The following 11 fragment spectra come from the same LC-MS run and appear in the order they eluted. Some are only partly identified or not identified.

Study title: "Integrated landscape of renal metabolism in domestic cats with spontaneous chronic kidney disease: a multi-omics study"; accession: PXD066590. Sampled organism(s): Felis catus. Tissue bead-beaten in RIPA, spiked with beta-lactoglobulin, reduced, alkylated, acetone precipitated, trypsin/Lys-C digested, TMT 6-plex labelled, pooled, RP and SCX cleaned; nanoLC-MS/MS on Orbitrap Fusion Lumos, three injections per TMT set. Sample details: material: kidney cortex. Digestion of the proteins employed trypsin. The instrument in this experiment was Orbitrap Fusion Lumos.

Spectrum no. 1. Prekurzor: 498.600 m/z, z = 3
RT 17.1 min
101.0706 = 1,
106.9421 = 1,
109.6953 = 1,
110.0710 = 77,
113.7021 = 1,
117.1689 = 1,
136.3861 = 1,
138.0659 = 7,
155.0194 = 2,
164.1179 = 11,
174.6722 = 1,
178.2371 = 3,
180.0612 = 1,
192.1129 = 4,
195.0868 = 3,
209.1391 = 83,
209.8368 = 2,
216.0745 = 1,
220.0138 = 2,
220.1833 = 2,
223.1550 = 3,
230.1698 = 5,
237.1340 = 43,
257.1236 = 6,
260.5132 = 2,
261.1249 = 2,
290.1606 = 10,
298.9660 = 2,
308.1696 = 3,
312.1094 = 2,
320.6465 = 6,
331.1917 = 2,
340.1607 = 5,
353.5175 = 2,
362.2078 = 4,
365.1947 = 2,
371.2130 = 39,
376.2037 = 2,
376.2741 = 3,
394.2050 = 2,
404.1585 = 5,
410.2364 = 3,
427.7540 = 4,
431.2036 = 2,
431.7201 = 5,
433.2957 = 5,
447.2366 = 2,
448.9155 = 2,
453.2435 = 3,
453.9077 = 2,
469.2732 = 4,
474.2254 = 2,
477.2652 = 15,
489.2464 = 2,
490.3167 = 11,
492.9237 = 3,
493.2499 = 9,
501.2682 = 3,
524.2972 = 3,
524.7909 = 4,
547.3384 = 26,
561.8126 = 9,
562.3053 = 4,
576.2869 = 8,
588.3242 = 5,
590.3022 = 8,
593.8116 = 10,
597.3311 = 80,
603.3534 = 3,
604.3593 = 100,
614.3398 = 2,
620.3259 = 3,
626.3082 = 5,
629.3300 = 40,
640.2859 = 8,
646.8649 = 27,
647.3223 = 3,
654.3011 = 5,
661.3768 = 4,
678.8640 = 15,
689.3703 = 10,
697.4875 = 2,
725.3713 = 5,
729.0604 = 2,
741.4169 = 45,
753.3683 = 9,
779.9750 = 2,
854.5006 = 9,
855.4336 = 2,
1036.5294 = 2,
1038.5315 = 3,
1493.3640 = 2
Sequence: HVAGQM[+15.9949]LHGGGGK[+229.1629]
ID confidence: confident
Annotated peaks: 604.3593: y5 | 209.1391: a2 | 597.3311: y11-CH4SO²⁺ | 110.0710: imm(H) | 741.4169: y6 | 237.1340: b2 | 629.3300: y11²⁺ | 371.2130: y6²⁺ | 646.8649: y12-CH4SO²⁺ | 547.3384: y4 | 678.8640: y12²⁺ | 477.2652: parent-CH4SO³⁺ | 490.3167: y3 | 689.3703: b7-CH4SO | 593.8116: y10²⁺ | 290.1606: b3-H2O | 561.8126: y10-CH4SO²⁺ | 753.3683: b7 | 854.5006: y7 | 493.2499: b5 | 640.2859: b6 | 576.2869: b6-CH4SO | 257.1236: int AGQ | 320.6465: b6²⁺ | 230.1698: intact tag | 433.2957: y2 | 404.1585: int AGQM[+15.9949] | 725.3713: a7 | 427.7540: y7²⁺ | 469.2732: y8-CH4SO²⁺ | 501.2682: y8²⁺ | 195.0868: int HG | 492.9237: parent-NH3³⁺ | 308.1696: b3 | 376.2741: y1 | 474.2254: b9²⁺ | 365.1947: b4 | 261.1249: int M[+15.9949]L | 101.0706: imm(Q)

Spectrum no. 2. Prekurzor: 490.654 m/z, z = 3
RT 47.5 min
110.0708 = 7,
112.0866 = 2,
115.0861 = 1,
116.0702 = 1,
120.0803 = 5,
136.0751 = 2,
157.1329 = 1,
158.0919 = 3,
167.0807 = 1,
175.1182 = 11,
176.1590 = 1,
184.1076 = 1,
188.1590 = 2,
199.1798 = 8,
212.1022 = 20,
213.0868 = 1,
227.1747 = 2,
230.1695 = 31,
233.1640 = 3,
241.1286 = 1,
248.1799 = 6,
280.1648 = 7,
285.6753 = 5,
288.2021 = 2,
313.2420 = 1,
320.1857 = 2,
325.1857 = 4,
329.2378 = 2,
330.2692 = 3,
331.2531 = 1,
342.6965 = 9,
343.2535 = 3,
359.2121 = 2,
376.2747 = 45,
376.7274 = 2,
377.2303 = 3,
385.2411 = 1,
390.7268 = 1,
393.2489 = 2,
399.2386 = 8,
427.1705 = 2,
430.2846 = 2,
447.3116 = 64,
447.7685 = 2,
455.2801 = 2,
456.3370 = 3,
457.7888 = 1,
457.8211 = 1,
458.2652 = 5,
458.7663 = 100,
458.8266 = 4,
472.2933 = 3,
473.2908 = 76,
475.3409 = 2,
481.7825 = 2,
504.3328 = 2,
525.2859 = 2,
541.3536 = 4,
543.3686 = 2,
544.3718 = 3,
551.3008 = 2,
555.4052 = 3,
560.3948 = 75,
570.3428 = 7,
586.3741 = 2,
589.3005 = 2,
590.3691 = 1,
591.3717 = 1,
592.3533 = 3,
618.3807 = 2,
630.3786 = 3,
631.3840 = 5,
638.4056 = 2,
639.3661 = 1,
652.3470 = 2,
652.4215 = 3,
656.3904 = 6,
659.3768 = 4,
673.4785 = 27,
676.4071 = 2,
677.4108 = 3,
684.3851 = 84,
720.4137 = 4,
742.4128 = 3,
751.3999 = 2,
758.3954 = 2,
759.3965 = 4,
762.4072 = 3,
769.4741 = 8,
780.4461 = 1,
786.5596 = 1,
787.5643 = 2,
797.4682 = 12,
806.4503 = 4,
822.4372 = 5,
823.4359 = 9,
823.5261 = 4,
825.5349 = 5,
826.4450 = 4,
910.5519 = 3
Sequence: K[+229.1629]DPNIIIAK[+229.1629]
ID confidence: probable
Annotated peaks: 684.3851: b4 | 473.2908: b2 | 560.3948: y3 | 447.3116: y2 | 376.2747: y1 | 230.1695: intact tag | 673.4785: y4 | 212.1022: int PN | 797.4682: b5 | 342.6965: b4²⁺ | 769.4741: a5 | 399.2386: b5²⁺ | 199.1798: int II-CO | 570.3428: b3 | 656.3904: a4 | 285.6753: b3²⁺ | 325.1857: int PNI | 330.2692: a1 | 910.5519: b6 | 227.1747: int II | 430.2846: y2-NH3 | 543.3686: y3-NH3 | 455.2801: b2-H2O | 390.7268: b5-NH3²⁺ | 184.1076: int PN-CO | 780.4461: b5-NH3 | 213.0868: int DP | 786.5596: y5

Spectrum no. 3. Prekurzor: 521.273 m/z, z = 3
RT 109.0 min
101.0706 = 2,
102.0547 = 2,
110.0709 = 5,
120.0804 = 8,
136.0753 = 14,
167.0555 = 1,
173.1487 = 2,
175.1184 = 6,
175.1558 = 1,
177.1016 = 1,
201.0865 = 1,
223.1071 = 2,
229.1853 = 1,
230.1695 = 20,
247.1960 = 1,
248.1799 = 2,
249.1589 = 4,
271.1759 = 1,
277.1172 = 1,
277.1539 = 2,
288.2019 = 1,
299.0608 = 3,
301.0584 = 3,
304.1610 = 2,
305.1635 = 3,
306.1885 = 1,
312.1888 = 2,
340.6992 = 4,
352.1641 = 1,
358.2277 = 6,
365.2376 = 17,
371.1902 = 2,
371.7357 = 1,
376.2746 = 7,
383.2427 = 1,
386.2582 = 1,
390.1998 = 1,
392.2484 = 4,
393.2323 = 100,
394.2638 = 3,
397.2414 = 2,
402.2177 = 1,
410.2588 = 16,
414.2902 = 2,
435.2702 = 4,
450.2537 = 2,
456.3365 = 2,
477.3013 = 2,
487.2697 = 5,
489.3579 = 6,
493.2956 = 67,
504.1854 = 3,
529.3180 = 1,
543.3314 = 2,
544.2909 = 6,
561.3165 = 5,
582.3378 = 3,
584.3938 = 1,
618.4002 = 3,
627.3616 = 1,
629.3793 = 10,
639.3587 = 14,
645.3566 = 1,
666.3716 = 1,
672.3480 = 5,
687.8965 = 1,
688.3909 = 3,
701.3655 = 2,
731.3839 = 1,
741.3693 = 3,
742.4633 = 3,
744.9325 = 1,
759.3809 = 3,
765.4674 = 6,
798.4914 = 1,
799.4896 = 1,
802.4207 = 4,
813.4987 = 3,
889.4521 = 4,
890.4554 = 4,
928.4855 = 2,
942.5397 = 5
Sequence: [+229.1629]-QEGQSYGFFLR as its M+1 isotope
ID confidence: confident
Annotated peaks: 230.1695: intact tag | 639.3587: y5 | 136.0753: imm(Y) | 120.0804: imm(F) | 544.2909: b3 | 175.1184: y1 | 358.2277: b1 | 487.2697: b2 | 672.3480: b4 | 890.4554: y7 13C | 435.2702: y3 | 889.4521: y7 | 802.4207: y6 | 759.3809: b5 | 582.3378: y4 | 741.3693: b5-H2O | 101.0706: imm(Q) | 102.0547: imm(E) | 271.1759: y2-NH3 | 288.2019: y2 | 731.3839: a5

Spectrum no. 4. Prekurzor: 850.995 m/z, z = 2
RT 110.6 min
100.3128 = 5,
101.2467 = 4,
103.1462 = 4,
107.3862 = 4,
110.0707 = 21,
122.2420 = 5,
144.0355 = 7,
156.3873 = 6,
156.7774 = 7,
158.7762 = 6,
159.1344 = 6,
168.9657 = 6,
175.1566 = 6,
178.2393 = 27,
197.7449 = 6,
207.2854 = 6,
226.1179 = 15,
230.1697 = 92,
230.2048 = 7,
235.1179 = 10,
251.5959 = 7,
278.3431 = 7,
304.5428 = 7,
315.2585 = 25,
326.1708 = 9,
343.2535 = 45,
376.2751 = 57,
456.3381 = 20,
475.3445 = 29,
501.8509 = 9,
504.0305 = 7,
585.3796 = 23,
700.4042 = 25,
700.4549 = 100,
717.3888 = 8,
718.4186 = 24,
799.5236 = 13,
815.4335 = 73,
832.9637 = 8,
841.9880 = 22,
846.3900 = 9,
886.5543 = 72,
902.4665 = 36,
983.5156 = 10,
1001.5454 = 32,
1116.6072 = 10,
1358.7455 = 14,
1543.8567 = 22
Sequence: [+229.1629]-ILEDN[+0.9840]SVPQVK[+229.1629]
ID confidence: confident
Annotated peaks: 700.4549: y4 | 230.1697: intact tag | 815.4335: b5 | 886.5543: y6 | 376.2751: y1 | 343.2535: b1 | 902.4665: b6 | 475.3445: y2 | 315.2585: a1 | 700.4042: b4 | 585.3796: b3 | 841.9880: parent-H2O²⁺ | 456.3381: b2 | 226.1179: int PQ | 1358.7455: y10 | 799.5236: y5 | 983.5156: b7-H2O | 1116.6072: y8

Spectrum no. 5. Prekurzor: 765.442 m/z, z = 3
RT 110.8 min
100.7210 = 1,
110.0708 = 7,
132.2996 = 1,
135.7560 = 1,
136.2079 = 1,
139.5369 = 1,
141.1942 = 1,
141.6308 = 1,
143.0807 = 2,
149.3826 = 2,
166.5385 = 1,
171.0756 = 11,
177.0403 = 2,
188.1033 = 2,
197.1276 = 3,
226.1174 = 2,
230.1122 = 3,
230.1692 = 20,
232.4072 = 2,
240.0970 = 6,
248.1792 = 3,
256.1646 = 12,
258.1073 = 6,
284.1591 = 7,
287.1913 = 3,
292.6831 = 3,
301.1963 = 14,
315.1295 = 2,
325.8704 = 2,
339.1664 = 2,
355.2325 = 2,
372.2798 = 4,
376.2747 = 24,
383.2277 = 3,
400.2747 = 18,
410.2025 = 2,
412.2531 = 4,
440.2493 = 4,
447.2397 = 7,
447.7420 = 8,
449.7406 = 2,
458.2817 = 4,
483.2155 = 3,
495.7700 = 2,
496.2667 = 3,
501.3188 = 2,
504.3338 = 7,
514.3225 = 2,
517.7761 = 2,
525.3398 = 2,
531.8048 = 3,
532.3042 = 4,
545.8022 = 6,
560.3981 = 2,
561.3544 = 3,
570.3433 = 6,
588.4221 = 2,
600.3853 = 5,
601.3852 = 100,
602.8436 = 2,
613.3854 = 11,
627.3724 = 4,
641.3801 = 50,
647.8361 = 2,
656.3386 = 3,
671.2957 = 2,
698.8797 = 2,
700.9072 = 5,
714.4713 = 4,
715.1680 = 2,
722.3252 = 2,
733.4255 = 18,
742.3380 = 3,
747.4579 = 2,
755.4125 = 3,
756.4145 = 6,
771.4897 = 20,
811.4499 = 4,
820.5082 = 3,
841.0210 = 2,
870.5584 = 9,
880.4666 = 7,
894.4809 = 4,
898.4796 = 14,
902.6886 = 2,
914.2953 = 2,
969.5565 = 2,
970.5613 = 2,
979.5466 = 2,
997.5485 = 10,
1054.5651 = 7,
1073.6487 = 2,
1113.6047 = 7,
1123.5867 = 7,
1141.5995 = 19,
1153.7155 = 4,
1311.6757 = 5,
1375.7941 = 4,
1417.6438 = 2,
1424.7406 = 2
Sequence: [+229.1629]-GLP[+15.9949]GAP[+15.9949]GSVGSP[+15.9949]GIVGIPQK[+229.1629]
ID confidence: likely
Annotated peaks: 601.3852: y3 | 641.3801: b5 | 376.2747: y1 | 771.4897: y5 | 230.1692: intact tag | 1141.5995: b11 | 400.2747: b2 | 733.4255: y13-H2O²⁺ | 898.4796: b8 | 301.1963: y3²⁺ | 613.3854: a5 | 171.0756: int P[+15.9949]G | 997.5485: b9 | 870.5584: y6 | 880.4666: b8-H2O | 284.1591: int LP[+15.9949]G | 1054.5651: b10 | 1123.5867: b11-H2O | 504.3338: y2 | 1113.6047: a11 | 258.1073: int P[+15.9949]GS | 240.0970: int P[+15.9949]GS-H2O | 570.3433: b4 | 1311.6757: b13 | 440.2493: int P[+15.9949]GIVG | 811.4499: b7 | 1153.7155: y9 | 714.4713: y4 | 372.2798: a2 | 383.2277: int P[+15.9949]GIV | 287.1913: b1 | 292.6831: y3-NH3²⁺ | 979.5466: b9-H2O | 970.5613: a9 13C | 969.5565: a9 | 315.1295: int GSP[+15.9949]G | 226.1174: int PQ | 143.0807: int P[+15.9949]G-CO

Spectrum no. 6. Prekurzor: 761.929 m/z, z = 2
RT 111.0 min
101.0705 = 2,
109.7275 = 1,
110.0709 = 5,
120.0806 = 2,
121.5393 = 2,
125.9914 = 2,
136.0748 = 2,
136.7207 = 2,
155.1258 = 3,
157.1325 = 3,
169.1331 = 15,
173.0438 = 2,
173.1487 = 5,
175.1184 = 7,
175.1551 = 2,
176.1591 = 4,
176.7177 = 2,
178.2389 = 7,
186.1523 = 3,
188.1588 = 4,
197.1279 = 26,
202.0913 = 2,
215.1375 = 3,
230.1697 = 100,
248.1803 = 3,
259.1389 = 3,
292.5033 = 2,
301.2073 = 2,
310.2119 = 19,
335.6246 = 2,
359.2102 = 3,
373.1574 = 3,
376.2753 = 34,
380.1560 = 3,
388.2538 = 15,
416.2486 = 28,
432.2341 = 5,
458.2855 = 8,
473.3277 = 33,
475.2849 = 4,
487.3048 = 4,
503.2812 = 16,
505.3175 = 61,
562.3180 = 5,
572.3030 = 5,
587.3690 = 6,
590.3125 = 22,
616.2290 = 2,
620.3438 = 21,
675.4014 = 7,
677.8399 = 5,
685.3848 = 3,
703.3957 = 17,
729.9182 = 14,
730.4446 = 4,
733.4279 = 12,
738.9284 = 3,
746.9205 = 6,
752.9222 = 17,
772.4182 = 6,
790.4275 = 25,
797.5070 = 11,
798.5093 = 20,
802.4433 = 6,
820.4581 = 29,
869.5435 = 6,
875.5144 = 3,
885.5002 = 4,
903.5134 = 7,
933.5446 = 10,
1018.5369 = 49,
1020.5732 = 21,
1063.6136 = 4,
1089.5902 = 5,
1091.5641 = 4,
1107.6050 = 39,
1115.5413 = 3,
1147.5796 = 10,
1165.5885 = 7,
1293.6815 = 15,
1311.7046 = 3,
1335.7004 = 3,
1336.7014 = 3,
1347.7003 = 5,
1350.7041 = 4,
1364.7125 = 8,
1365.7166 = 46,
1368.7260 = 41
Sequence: [+229.1629]-WSSLSIDEK[+229.1629]
ID confidence: confident
Annotated peaks: 230.1697: intact tag | 505.3175: y2 | 1018.5369: b7 | 1107.6050: y8 | 376.2753: y1 | 820.4581: y5 | 416.2486: b1 | 790.4275: b5 | 590.3125: b3 | 620.3438: y3 | 1020.5732: y7 | 752.9222: parent-H2O²⁺ | 703.3957: b4 | 503.2812: b2 | 388.2538: a1 | 733.4279: y4 | 1147.5796: b8 | 933.5446: y6 | 675.4014: a4 | 903.5134: b6 | 802.4433: y5-H2O | 772.4182: b5-H2O | 572.3030: b3-H2O | 1089.5902: y8-H2O | 562.3180: a3 | 487.3048: y2-H2O | 885.5002: b6-H2O | 475.2849: a2 | 875.5144: a6 | 685.3848: b4-H2O

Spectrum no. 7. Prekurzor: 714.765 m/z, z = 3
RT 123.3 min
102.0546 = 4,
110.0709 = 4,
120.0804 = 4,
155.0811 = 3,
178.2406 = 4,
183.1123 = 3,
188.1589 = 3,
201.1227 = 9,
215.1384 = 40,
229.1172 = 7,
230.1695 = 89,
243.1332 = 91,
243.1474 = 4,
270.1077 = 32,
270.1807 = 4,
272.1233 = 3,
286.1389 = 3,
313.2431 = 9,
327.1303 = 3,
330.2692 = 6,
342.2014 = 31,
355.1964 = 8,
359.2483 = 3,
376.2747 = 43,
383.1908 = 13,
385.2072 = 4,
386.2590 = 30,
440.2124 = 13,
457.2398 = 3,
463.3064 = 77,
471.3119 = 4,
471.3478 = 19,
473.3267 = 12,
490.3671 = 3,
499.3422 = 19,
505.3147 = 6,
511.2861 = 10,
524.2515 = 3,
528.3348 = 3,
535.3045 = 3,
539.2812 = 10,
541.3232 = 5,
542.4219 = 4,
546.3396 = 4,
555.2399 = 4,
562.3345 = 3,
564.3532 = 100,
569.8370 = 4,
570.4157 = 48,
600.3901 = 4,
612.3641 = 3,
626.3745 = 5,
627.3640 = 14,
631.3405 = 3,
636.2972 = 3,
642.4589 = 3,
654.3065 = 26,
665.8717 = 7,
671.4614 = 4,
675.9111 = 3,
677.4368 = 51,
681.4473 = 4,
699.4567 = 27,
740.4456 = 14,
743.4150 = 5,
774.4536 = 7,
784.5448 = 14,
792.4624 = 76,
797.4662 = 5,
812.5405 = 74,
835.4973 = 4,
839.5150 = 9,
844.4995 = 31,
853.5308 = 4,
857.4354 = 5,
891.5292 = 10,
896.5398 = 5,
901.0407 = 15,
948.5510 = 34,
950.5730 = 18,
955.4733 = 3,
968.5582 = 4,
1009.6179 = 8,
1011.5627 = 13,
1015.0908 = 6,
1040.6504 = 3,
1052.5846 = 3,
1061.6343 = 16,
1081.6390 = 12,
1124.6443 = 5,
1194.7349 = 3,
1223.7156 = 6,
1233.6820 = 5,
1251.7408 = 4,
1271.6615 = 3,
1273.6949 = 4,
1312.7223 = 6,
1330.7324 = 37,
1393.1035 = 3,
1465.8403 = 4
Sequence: IEVIK[+229.1629]PGDLGVDLTSK[+229.1629]
ID confidence: confident
Annotated peaks: 564.3532: y3 | 243.1332: b2 | 230.1695: intact tag | 463.3064: y2 | 792.4624: y5 | 812.5405: b5 | 677.4368: y4 | 570.4157: int VIK[+229.1629] | 376.2747: y1 | 215.1384: a2 | 1330.7324: y11 | 948.5510: y7 | 270.1077: int PGD | 844.4995: y12²⁺ | 342.2014: b3 | 699.4567: int EVIK[+229.1629] | 471.3478: int IK[+229.1629] | 950.5730: y14²⁺ | 1061.6343: y8 | 901.0407: y13²⁺ | 784.5448: a5 | 627.3640: int K[+229.1629]PGD | 440.2124: int PGDLG | 383.1908: int PGDL | 1081.6390: b8 | 891.5292: y6 | 539.2812: int PGDLGV | 201.1227: int EV-CO | 774.4536: y5-H2O | 665.8717: y11²⁺ | 229.1172: int EV | 1312.7223: y11-H2O | 1015.0908: y15²⁺ | 1233.6820: y10 | 626.3745: b10²⁺ | 541.3232: b8²⁺ | 546.3396: y3-H2O | 102.0546: imm(E) | 1251.7408: b10 | 270.1807: int LGV | 1465.8403: b12 | 385.2072: int DLGV | 835.4973: y12-H2O²⁺ | 155.0811: int PG | 272.1233: int GVD | 675.9111: b11²⁺ | 286.1389: int GDL | 359.2483: y1-NH3

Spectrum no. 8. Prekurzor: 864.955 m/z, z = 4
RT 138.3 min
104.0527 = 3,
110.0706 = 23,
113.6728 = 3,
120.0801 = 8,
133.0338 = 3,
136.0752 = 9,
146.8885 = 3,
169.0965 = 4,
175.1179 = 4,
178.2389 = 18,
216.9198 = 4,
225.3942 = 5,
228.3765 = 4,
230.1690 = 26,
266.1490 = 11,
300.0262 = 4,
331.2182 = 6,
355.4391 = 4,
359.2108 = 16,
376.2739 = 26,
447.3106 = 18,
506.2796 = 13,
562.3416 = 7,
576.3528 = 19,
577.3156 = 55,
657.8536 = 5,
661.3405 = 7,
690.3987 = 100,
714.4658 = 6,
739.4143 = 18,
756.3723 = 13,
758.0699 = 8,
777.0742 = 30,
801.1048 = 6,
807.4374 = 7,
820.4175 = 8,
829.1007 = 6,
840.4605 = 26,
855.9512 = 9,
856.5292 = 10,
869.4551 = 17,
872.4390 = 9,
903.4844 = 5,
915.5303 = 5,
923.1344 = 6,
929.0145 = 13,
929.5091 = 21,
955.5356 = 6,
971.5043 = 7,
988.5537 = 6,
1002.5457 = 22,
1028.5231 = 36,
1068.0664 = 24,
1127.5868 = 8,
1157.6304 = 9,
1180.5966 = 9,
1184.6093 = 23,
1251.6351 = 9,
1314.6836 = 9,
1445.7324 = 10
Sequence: [+229.1629]-EFALPPAPGK[+229.1629]EFN[+0.9840]FMHGVGMTYEAK[+229.1629]
ID confidence: possible
Also possible: [+229.1629]-EFALPPAPGK[+229.1629]EFNFMHGVGMTYEAK[+229.1629] as its M+1 isotope (unlikely)
Annotated peaks (first sequence): 690.3987: b4 | 577.3156: b3 | 1028.5231: y7 | 840.4605: y5 | 230.1690: intact tag | 376.2739: y1 | 1184.6093: y9 | 110.0706: imm(H) | 929.5091: b13²⁺ | 576.3528: y3 | 447.3106: y2 | 739.4143: y4 | 359.2108: b1 | 506.2796: b2 | 266.1490: int PPA | 136.0752: imm(Y) | 1251.6351: y18²⁺ | 1127.5868: y8 | 120.0801: imm(F) | 971.5043: y6 | 661.3405: y10²⁺ | 331.2182: a1 | 955.5356: b7 | 923.1344: y21³⁺ | 169.0965: int PA | 104.0527: imm(M)

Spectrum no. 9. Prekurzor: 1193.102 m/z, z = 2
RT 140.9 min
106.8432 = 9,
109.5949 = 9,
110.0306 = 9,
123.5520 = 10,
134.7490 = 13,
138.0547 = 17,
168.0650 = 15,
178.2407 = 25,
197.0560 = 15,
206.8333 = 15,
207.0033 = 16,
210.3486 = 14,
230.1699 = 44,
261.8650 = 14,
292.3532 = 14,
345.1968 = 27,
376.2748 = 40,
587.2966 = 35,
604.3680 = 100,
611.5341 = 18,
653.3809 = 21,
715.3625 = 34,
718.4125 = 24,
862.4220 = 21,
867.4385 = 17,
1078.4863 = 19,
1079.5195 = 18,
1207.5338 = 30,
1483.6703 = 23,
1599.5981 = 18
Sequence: [+229.1629]-DGGQQFSEEFQALNPMK[+229.1629] as its M+1 isotope
ID confidence: confident
Annotated peaks: 604.3680: y3 | 230.1699: intact tag | 376.2748: y1 | 587.2966: b4 | 715.3625: b5 | 1207.5338: b9 | 345.1968: b1 | 718.4125: y4 | 862.4220: b6 | 1078.4863: b8

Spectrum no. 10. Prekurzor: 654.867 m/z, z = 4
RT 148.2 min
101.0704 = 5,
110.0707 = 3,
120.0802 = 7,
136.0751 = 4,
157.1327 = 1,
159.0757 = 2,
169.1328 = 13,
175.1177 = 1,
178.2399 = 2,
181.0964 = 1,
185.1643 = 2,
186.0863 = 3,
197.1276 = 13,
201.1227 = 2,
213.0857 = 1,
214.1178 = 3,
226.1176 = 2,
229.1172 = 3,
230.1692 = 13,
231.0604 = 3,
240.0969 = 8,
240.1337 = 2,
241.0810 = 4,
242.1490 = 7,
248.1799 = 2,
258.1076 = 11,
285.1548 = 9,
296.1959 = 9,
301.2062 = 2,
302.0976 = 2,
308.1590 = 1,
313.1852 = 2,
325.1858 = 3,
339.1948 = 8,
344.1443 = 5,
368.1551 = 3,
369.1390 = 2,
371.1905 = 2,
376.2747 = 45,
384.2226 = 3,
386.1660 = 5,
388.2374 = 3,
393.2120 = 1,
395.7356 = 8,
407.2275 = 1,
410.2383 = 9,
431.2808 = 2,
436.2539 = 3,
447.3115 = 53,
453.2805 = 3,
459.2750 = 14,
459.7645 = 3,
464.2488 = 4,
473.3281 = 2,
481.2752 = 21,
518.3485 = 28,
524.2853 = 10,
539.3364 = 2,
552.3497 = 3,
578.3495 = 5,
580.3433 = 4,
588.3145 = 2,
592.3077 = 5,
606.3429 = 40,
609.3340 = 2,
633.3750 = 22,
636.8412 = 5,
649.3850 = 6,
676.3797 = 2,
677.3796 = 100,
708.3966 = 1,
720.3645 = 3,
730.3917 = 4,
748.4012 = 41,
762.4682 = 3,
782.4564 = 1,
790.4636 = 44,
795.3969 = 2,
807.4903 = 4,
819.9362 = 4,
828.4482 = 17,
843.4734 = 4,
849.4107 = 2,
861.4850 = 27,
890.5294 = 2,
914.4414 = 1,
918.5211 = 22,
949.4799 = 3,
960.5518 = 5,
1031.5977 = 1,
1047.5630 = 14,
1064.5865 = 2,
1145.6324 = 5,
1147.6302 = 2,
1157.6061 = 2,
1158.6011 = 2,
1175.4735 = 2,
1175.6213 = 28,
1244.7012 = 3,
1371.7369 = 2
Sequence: [+229.1629]-ASAFALQEQPVVNAVIDDAAK[+229.1629] as its M+1 isotope
ID confidence: confident
Annotated peaks: 677.3796: b5 | 447.3115: y2 | 376.2747: y1 | 790.4636: b6 | 748.4012: y5 | 606.3429: b4 | 1175.6213: b9 | 518.3485: y3 | 861.4850: y6 | 918.5211: b7 | 633.3750: y4 | 481.2752: int PVVNA | 1047.5630: b8 | 459.2750: b3 | 169.1328: int PV-CO | 197.1276: int PV | 230.1692: intact tag | 258.1076: int QE | 285.1548: int VNA | 410.2383: int PVVN | 296.1959: int PVV | 240.0969: int QE-H2O | 120.0802: imm(F) | 242.1490: int LQ | 649.3850: a5 | 344.1443: int IDD | 1145.6324: y9 | 578.3495: a4 | 101.0704: imm(Q) | 960.5518: y7 | 386.1660: int QEQ | 730.3917: y5-H2O | 580.3433: int PVVNAV | 843.4734: y6-H2O | 231.0604: int DD | 229.1172: int ID | 325.1858: int QPV | 388.2374: b2 | 762.4682: a6 | 384.2226: int VVNA | 186.0863: int NA | 214.1178: int VN | 368.1551: int QEQ-H2O | 1244.7012: y10 | 1158.6011: b9-NH3 | 1147.6302: a9 | 201.1227: int ID-CO | 431.2808: a3 | 371.1905: int LQE | 226.1176: int QP | 313.1852: int ALQ | 302.0976: int DDA | 301.2062: b1 | 1157.6061: b9-H2O | 159.0757: int SA | 1371.7369: b11 | 890.5294: a7 | 1031.5977: y8

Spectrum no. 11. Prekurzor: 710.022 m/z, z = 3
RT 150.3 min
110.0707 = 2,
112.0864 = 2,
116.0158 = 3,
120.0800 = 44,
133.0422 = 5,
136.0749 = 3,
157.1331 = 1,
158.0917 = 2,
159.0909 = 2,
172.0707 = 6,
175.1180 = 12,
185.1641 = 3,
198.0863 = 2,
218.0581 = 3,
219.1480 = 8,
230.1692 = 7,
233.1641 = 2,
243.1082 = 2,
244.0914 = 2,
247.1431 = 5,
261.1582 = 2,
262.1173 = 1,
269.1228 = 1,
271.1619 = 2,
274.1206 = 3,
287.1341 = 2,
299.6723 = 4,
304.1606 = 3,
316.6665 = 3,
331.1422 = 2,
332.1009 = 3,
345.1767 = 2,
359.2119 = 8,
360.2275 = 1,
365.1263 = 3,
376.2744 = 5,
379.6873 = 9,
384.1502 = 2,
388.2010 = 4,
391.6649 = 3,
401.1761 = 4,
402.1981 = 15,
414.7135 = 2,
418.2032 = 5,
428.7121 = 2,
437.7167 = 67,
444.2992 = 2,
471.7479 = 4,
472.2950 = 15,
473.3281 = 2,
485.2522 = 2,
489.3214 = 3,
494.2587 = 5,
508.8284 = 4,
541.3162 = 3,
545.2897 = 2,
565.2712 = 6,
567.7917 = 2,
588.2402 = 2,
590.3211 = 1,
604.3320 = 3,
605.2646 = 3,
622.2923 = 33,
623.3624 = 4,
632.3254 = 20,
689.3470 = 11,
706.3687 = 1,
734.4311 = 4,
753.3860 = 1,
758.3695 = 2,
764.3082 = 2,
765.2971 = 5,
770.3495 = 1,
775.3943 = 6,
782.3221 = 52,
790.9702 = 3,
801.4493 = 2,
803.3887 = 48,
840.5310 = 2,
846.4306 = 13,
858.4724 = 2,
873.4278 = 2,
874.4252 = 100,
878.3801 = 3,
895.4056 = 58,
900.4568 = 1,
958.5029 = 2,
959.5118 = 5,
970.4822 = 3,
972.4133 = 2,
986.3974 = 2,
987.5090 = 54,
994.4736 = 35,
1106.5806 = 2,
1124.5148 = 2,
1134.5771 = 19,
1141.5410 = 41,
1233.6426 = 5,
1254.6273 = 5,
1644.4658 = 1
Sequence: [+229.1629]-ELC[+57.0215]GNALFVLC[+57.0215]GFNER
ID confidence: likely
Annotated peaks: 874.4252: b6 | 895.4056: y7 | 987.5090: b7 | 782.3221: y6 | 803.3887: b5 | 120.0800: imm(F) | 1141.5410: y9 | 994.4736: y8 | 622.2923: y5 | 632.3254: b3 | 1134.5771: b8 | 472.2950: b2 | 846.4306: a6 | 175.1180: y1 | 689.3470: b4 | 219.1480: int FV-CO | 359.2119: b1 | 230.1692: intact tag | 565.2712: y4 | 172.0707: int GN | 775.3943: a5 | 765.2971: y6-NH3 | 133.0422: imm(C(cam)) | 418.2032: y3 | 1233.6426: b9 | 1254.6273: y10 | 247.1431: int FV | 959.5118: a7 | 401.1761: y3-NH3 | 970.4822: b7-NH3 | 274.1206: int LC[+57.0215] | 304.1606: y2 | 605.2646: y5-NH3 | 391.6649: y6²⁺ | 218.0581: int C[+57.0215]G | 332.1009: int C[+57.0215]GN | 878.3801: y7-NH3 | 604.3320: a3 | 365.1263: int C[+57.0215]GF | 261.1582: int LF | 1106.5806: a8 | 1124.5148: y9-NH3 | 158.0917: y1-NH3 | 233.1641: int LF-CO | 287.1341: y2-NH3 | 444.2992: a2 | 112.0864: imm(R-NH3) | 244.0914: int NE | 243.1082: int GNA | 764.3082: y6-H2O | 331.1422: int LC[+57.0215]G | 360.2275: int LFV | 262.1173: int FN